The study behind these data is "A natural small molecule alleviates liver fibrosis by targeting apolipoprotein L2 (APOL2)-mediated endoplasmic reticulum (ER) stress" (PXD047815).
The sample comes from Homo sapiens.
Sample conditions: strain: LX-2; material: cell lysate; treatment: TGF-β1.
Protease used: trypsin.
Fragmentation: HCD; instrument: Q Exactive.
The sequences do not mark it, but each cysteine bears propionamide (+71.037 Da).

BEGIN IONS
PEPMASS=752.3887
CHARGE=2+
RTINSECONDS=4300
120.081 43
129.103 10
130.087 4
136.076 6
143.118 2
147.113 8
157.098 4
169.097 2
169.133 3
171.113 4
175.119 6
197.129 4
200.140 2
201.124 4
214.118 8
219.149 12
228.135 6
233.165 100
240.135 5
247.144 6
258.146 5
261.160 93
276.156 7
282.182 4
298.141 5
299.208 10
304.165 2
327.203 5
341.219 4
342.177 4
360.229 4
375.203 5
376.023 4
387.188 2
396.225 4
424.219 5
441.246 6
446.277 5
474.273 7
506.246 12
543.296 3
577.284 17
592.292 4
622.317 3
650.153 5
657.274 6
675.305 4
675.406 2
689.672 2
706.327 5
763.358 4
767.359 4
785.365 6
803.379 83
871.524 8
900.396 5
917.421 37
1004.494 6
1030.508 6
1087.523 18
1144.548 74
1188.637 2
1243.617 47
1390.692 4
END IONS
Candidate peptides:
1. IFVGGLNPEATEEK, 0.99
Elemental formula: C67H106N16O23; Explained intensity: 85%; Backbone bonds with an ion: 12 of 13; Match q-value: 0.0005; Measured neutral mass: 1502.763 Da; Order taken from the database: T11-E12
Assigned peaks: imm F (120.081); y1-H2O (129.103); y1-NH3 (130.087); internal-GL-CO (143.118); y1 (147.113); internal-VG (157.098); internal-GL (171.113); internal-LN-CO (200.140); internal-VGG (214.118); internal-FV-CO (219.149); internal-LN (228.135); a2 (233.165); internal-FV (247.144); y2-H2O (258.146); b2 (261.160); y2 (276.156); internal-PEA (298.141); internal-FVG (304.165); internal-VGGL (327.203); internal-GGLN (342.177); b3 (360.229); y3-H2O (387.188); a5 (446.277); b5 (474.273); y4 (506.246); y5 (577.284); y12^2 (622.317); internal-PEATEE (657.274); y6 (706.327); y7-H2O (785.365); y7 (803.379); y8-NH3 (900.396); y8 (917.421); y9 (1030.508); y10 (1087.523); y11 (1144.548); y12 (1243.617); y13 (1390.692)